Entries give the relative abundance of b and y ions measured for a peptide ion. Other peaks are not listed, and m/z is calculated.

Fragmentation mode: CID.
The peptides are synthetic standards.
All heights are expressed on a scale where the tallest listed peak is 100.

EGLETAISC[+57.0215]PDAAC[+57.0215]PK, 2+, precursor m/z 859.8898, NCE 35
{244.17, 1.0}[y2] {300.16, 1.0}[b3] {404.20, 9.0}[y3] {429.20, 3.0}[b4] {475.23, 4.0}[y4]
{530.25, 5.0}[b5] {546.27, 3.0}[y5] {559.75, 2.0}[y10++] {595.27, 2.0}[y11++] {601.28, 11.0}[b6]
{645.79, 1.0}[y12++] {661.30, 2.0}[y6] {710.32, 3.0}[y13++] {714.37, 20.0}[b7] {758.35, 39.0}[y7]
{766.86, 4.0}[y14++] {795.37, 4.0}[y15++] {801.40, 11.0}[b8] {918.38, 35.0}[y8] {961.43, 12.0}[b9]
{1005.41, 100.0}[y9] {1118.50, 37.0}[y10] {1173.51, 4.0}[b11] {1189.53, 16.0}[y11] {1244.55, 2.0}[b12]
{1290.58, 10.0}[y12] {1315.58, 8.0}[b13] {1419.62, 1.0}[y13] {1475.61, 7.0}[b14]

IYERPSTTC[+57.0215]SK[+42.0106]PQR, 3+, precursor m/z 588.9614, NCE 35
{175.12, 2.0}[y1] {200.62, 3.0}[y3++] {277.15, 8.0}[b2] {285.67, 2.0}[y4++] {329.19, 2.0}[y5++]
{400.23, 50.0}[y3] {406.20, 2.0}[b3] {409.20, 11.0}[y6++] {424.22, 2.0}[b7++] {459.73, 6.0}[y7++]
{474.74, 12.0}[b8++] {510.25, 1.0}[y8++] {553.77, 4.0}[y9++] {554.76, 10.0}[b9++] {562.30, 5.0}[b4]
{570.34, 10.0}[y4] {598.27, 3.0}[b10++] {602.29, 5.0}[y10++] {657.37, 22.0}[y5] {659.35, 1.0}[b5]
{680.34, 8.0}[y11++] {683.33, 32.0}[b11++] {744.86, 100.0}[y12++] {795.88, 7.0}[b13++] {817.40, 14.0}[y6]
{826.40, 35.0}[y13++] {847.43, 5.0}[b7] {918.45, 1.0}[y7] {948.48, 8.0}[b8] {1108.51, 2.0}[b9]
{1195.54, 1.0}[b10] {1365.65, 2.0}[b11]

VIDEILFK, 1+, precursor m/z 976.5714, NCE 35
{294.18, 10.0}[y2] {328.19, 12.0}[b3] {407.27, 50.0}[y3] {457.23, 55.0}[b4] {520.35, 32.0}[y4]
{570.31, 100.0}[b5] {649.39, 58.0}[y5] {683.40, 45.0}[b6] {764.42, 28.0}[y6] {830.47, 21.0}[b7]
{877.50, 4.0}[y7]

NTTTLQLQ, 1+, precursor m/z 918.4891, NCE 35
{388.22, 16.0}[y3] {418.19, 3.0}[b4] {501.30, 10.0}[y4] {531.28, 10.0}[b5] {602.35, 8.0}[y5]
{659.34, 34.0}[b6] {703.40, 10.0}[y6] {772.42, 100.0}[b7] {804.45, 4.0}[y7]

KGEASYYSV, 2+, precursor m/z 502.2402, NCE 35
{205.12, 35.0}[y2] {315.17, 2.0}[b3] {318.65, 11.0}[b6++] {368.18, 14.0}[y3] {386.20, 13.0}[b4]
{400.18, 6.0}[b7++] {443.70, 39.0}[b8++] {473.24, 26.0}[b5] {531.24, 9.0}[y4] {618.28, 7.0}[y5]
{636.30, 26.0}[b6] {689.31, 2.0}[y6] {799.36, 100.0}[b7] {818.36, 4.0}[y7] {886.39, 80.0}[b8]

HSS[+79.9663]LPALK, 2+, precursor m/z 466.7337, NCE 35
{147.11, 14.0}[y1] {225.10, 4.0}[b2] {260.20, 15.0}[y2] {301.62, 2.0}[b5++] {331.23, 6.0}[y3]
{392.10, 3.0}[b3] {428.29, 100.0}[y4] {505.18, 44.0}[b4] {541.37, 7.0}[y5] {602.23, 2.0}[b5]
{673.27, 34.0}[b6] {708.37, 1.0}[y6] {786.35, 37.0}[b7] {795.40, 28.0}[y7]

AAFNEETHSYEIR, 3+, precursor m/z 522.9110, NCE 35
{288.20, 3.0}[y2] {290.15, 2.0}[b3] {402.70, 2.0}[y6++] {417.25, 2.0}[y3] {453.23, 5.0}[y7++]
{575.74, 1.0}[b10++] {582.27, 8.0}[y9++] {639.29, 26.0}[y10++] {640.26, 7.0}[b11++] {662.28, 3.0}[b6]
{667.34, 2.0}[y5] {712.83, 100.0}[y11++] {748.34, 6.0}[y12++]

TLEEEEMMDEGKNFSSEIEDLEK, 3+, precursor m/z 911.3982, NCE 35
{276.16, 1.0}[y2] {344.18, 3.0}[b3] {389.24, 3.0}[y3] {438.22, 3.0}[y7++] {473.22, 3.0}[b4]
{481.74, 2.0}[y8++] {504.27, 6.0}[y4] {525.25, 3.0}[y9++] {598.79, 3.0}[y10++] {602.27, 4.0}[b5]
{633.31, 19.0}[y5] {655.81, 4.0}[y11++] {711.79, 7.0}[b12++] {719.86, 7.0}[y12++] {731.31, 8.0}[b6]
{746.39, 27.0}[y6] {748.37, 25.0}[y13++] {768.81, 19.0}[b13++] {812.89, 10.0}[y14++] {842.35, 30.0}[b14++]
{862.35, 10.0}[b7] {870.40, 26.0}[y15++] {875.44, 19.0}[y7] {885.86, 26.0}[b15++] {929.38, 4.0}[b16++]
{935.92, 16.0}[y16++] {962.47, 40.0}[y8] {993.39, 17.0}[b8] {1001.44, 37.0}[y17++] {1049.50, 50.0}[y9]
{1050.44, 42.0}[b18++] {1065.96, 30.0}[y18++] {1108.42, 7.0}[b9] {1114.96, 12.0}[b19++] {1130.49, 30.0}[y19++]
{1172.48, 5.0}[b20++] {1195.01, 20.0}[y20++] {1196.57, 19.0}[y10] {1229.02, 2.0}[b21++] {1237.46, 9.0}[b10]
{1259.53, 100.0}[y21++] {1293.54, 21.0}[b22++] {1294.48, 27.0}[b11] {1310.61, 8.0}[y11] {1316.07, 2.0}[y22++]
{1422.58, 3.0}[b12] {1536.62, 3.0}[b13] {1683.69, 1.0}[b14]